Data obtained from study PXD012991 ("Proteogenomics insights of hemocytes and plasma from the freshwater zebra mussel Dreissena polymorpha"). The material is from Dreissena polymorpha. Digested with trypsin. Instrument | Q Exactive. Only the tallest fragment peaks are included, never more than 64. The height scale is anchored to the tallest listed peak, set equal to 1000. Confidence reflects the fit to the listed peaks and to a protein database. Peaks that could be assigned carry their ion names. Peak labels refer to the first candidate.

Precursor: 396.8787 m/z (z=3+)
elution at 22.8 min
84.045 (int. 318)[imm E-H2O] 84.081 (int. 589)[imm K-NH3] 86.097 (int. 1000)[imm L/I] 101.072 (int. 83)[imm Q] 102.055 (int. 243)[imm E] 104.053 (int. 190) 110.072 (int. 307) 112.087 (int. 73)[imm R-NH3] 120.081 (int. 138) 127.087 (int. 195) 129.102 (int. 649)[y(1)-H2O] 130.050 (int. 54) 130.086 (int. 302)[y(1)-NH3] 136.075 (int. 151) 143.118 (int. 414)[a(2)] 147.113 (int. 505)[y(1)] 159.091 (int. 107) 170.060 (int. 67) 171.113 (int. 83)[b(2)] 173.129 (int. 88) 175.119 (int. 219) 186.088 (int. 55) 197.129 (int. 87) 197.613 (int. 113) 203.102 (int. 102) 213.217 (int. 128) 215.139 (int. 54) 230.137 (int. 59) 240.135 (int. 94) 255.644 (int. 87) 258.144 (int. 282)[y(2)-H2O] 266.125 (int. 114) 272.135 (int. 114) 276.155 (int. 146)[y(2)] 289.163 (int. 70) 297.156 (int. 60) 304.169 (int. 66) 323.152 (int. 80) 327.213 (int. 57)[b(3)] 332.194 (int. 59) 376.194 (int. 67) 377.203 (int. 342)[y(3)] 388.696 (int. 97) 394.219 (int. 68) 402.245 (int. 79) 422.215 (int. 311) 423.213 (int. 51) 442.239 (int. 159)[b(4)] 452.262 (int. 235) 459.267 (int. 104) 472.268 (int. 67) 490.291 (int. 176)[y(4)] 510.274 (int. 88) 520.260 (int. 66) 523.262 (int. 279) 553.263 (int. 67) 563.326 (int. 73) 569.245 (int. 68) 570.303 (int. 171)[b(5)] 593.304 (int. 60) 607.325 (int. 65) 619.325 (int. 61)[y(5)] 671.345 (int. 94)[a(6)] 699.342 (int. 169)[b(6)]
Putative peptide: GLRDQELTEK
Confidence: 99%
Not ruled out: none close
Error: -0.3 ppm
Explained intensity: 56%
Species: Dreissena polymorpha